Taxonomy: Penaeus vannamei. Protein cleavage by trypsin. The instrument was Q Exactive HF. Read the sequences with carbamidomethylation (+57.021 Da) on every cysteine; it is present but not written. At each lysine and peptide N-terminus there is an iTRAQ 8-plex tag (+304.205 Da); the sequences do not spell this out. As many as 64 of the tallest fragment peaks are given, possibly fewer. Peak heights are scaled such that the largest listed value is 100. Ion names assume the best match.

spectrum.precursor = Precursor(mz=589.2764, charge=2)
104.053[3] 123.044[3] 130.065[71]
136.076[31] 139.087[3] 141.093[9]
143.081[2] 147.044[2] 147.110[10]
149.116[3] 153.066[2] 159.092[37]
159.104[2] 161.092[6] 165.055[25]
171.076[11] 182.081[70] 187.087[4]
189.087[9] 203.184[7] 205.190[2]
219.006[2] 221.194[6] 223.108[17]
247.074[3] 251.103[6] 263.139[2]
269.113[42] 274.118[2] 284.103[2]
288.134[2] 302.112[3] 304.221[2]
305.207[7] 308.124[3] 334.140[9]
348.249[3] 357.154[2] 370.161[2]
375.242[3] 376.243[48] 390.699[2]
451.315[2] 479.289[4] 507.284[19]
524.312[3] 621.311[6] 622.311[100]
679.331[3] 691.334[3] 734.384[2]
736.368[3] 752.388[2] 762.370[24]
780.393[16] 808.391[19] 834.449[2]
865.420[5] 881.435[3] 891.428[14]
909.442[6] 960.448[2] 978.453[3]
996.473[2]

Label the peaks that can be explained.
182.081: y_1 +Y | 269.113: y_2 +S | 370.161: y_3 +T | 376.243: b_1 +A | 507.284: b_2 +M | 622.311: b_3 +D | 808.391: b_4 +W | 909.442: b_5 +T | 996.473: b_6 +S | 251.103: y_2-H2O | 891.428: b_5-H2O | 978.453: b_6-H2O | 348.249: a_1 | 479.289: a_2 | 161.092: TS-CO internal | 171.076: TS-H2O internal | 189.087: TS internal | 247.074: MD internal | 274.118: DW-CO internal | 288.134: WT internal | 302.112: DW internal | 104.053: immonium M | 136.076: immonium Y | 159.092: immonium W

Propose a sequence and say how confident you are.
AMDWTSY
Confidence in the match: almost certain, 98%

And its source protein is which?
Zinc carboxypeptidase A 1 (C7M84_024972, A0A423TZK7), residues 116 to 122.

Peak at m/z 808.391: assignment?
What appears at m/z 808.391 is b_4, namely the first 4 residues (AMDW), charge 1+.